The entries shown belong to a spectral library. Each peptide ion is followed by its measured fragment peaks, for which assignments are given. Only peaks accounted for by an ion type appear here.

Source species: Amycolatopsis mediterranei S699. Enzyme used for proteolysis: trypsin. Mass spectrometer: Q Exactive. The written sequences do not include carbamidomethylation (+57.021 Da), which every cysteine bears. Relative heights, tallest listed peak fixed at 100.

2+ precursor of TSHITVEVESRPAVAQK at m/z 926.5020
223.156 ... 6 (int. HI-CO)
251.151 ... 9 (int. HI)
257.160 ... 6 (y(2)-H2O)
308.134 ... 21 (b(3)-H2O)
326.145 ... 100 (b(3))
411.233 ... 14 (a(4))
439.231 ... 44 (b(4))
522.267 ... 8 (b(5)-H2O)
540.276 ... 19 (b(5))
613.364 ... 17 (y(6))
621.334 ... 27 (b(6)-H2O)
639.344 ... 8 (b(6))
768.382 ... 9 (b(7))
832.462 ... 31 (y(15)++)
856.487 ... 20 (y(8))
867.447 ... 7 (b(8))
917.491 ... 17 (precursor-H2O++)
985.537 ... 22 (y(9))
1084.599 ... 24 (y(10))
1213.660 ... 52 (y(11))
1239.615 ... 9 (b(11))
1312.721 ... 33 (y(12))
1413.766 ... 97 (y(13))
1526.861 ... 31 (y(14))
Certainty: 99%

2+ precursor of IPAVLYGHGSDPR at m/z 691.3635
169.097 ... 2 (int. PA)
175.119 ... 11 (y(1))
183.149 ... 3 (a(2))
185.165 ... 2 (int. VL-CO)
211.145 ... 2 (b(2))
213.159 ... 1 (int. VL)
255.144 ... 1 (y(2)-NH3)
268.165 ... 7 (int. PAV)
272.171 ... 100 (y(2))
282.181 ... 4 (b(3))
353.253 ... 4 (a(4))
381.249 ... 9 (b(4))
397.148 ... 2 (int. HGSD)
494.334 ... 1 (b(5))
531.244 ... 1 (y(5))
544.315 ... 2 (int. PAVLY)
634.821 ... 3 (y(12)++)
668.303 ... 1 (y(6))
725.330 ... 6 (y(7))
888.391 ... 6 (y(8))
1001.486 ... 6 (y(9))
1092.532 ... 3 (b(11)-H2O)
1110.559 ... 18 (b(11))
1171.577 ... 2 (y(11))
Certainty: 99%

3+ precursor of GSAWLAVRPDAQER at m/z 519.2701
117.065 ... 5 (a(2))
141.065 ... 3 (int. SA-H2O)
143.118 ... 12 (int. AV-CO)
145.061 ... 6 (b(2))
159.076 ... 5 (int. SA)
159.091 ... 39 (Imm-W)
171.113 ... 5 (int. AV)
175.119 ... 19 (y(1))
187.070 ... 6 (int. DA)
198.086 ... 14 (b(3)-H2O)
230.128 ... 3 (int. AW-CO)
258.124 ... 10 (int. AW)
315.129 ... 7 (int. DAQ)
436.220 ... 3 (y(7)++)
485.756 ... 9 (y(8)++)
503.259 ... 18 (y(4))
521.275 ... 73 (y(9)++)
577.817 ... 100 (y(10)++)
662.346 ... 3 (y(11)-NH3++)
670.857 ... 45 (y(11)++)
706.378 ... 21 (y(12)++)
715.334 ... 15 (y(6))
Certainty: 99%